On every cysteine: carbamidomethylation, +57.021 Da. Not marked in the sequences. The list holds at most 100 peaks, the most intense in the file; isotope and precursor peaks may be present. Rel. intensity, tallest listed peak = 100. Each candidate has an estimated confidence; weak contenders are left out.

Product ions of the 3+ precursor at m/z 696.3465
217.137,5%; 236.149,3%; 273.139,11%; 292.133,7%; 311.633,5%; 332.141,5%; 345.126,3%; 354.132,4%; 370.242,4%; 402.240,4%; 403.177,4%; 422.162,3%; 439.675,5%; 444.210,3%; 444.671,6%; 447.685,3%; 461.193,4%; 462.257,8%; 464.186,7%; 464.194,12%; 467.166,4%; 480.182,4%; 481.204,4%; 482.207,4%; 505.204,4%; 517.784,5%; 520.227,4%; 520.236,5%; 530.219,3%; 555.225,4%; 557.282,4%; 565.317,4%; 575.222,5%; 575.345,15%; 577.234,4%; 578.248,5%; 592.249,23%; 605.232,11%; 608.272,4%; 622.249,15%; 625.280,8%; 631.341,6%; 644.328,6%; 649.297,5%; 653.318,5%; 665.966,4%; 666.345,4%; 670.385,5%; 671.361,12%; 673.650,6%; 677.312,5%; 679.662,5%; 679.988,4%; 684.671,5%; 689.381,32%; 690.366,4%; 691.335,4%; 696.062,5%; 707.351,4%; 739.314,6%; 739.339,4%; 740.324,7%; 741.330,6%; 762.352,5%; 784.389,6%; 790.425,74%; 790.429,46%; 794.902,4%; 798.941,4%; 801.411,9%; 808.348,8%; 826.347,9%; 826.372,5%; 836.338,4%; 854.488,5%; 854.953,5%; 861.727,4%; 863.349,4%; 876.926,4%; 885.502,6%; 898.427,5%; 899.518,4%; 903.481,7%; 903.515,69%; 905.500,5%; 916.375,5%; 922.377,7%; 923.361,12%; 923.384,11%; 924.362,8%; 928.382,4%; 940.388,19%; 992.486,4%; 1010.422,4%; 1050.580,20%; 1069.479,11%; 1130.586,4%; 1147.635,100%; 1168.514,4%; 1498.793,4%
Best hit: NWYQFSNPFLTNLDLSK
Probability: 99%
PTMs: none
Error: +0.8 ppm
Bonds covered: 11 of 16
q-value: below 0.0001
Protein's organism: Chryseobacterium nematophagum
Neutral mass: 2086.018 Da
Residues the ladder does not order: N1-Y3, D14-K17
Ions assigned:
  273.14 a2+
  444.21 internal TNLD
  462.26 y4+
  464.19 b3+
  565.32 y10-H2O++
  575.22 b4-NH3+
  575.35 y5+
  592.25 b4+
  625.28 internal WYQF
  631.34 y11++
  666.35 y12-NH3++
  671.36 y6-H2O+
  689.38 y6+
  739.31 b5+
  790.43 y7+
  808.35 b6-H2O+
  826.35 b6+
  885.50 y8-H2O+
  903.52 y8+
  922.38 b7-H2O+
  923.36 b7-NH3+
  924.36 b7-NH3+ M+1
  940.39 b7+
  1050.58 y9+
  1147.64 y10+

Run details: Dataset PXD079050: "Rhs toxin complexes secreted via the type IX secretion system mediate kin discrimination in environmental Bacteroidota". Source organism: Chryseobacterium nematophagum. Recorded for this sample: material: culture supernatant (secreted proteins); genotype: wild type; time: overnight culture; extract: TCA precipitation. Enzyme: trypsin. The data come from timsTOF HT.